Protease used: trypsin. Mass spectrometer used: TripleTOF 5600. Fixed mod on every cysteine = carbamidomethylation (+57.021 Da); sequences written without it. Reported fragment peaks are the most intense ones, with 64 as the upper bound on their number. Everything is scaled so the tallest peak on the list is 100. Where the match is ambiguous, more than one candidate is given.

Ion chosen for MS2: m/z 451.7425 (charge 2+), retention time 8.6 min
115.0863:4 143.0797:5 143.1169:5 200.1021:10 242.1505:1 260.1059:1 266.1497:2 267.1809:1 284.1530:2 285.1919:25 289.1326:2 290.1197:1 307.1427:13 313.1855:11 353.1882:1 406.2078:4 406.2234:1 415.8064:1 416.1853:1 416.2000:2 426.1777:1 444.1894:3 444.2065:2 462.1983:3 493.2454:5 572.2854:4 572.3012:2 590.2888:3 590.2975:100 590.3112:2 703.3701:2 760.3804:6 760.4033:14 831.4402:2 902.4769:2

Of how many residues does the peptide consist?
9 residues in total.

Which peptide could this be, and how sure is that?
1. AAGIPSVCK [near certain]

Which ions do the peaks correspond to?
a(2): 115.0863
b(2): 143.0797
b(3): 200.1021
int. AGI: 242.1505
int. VC: 260.1059
a(4): 285.1919
y(2)-H2O: 289.1326
y(2)-NH3: 290.1197
y(2): 307.1427
b(4): 313.1855
y(3): 406.2078
int. PSVC: 444.1894
y(4): 493.2454
y(5)-H2O: 572.2854
y(5): 590.2975
y(6): 703.3701
y(7): 760.4033
y(8): 831.4402
precursor: 902.4769

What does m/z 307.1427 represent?
The peak at m/z 307.1427 is the ion y(2), which here means the last 2 residues (CK), charge 1+.

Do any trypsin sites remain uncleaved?
No site was missed.